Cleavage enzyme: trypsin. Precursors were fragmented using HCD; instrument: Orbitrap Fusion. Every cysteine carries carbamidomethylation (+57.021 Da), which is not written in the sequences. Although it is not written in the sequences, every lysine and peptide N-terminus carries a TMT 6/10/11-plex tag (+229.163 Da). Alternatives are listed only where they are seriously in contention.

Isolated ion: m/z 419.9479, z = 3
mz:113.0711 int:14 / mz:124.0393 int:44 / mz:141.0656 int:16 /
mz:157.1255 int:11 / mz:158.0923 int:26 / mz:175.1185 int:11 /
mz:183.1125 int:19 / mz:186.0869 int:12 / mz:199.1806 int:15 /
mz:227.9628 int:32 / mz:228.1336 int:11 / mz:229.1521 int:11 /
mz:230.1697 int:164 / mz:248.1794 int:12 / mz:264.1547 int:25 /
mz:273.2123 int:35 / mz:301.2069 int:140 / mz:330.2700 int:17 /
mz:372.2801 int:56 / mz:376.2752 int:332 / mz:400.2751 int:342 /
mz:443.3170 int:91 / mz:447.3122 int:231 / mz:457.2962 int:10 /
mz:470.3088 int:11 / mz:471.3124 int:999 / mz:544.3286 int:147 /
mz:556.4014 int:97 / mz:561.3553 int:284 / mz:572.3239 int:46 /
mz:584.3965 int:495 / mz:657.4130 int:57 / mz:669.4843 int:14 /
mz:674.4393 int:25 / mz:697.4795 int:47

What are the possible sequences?
AVALLNAK, confident

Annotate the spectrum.
158.0923	internal-NA-CO
186.0869	internal-NA
228.1336	internal-LN
230.1697	whole tag
273.2123	a1
301.2069	b1
372.2801	a2
376.2752	y1
400.2751	b2
443.3170	a3
447.3122	y2
471.3124	b3
544.3286	y3-NH3
556.4014	a4
561.3553	y3
584.3965	b4
657.4130	y4-NH3
669.4843	a5
674.4393	y4
697.4795	b5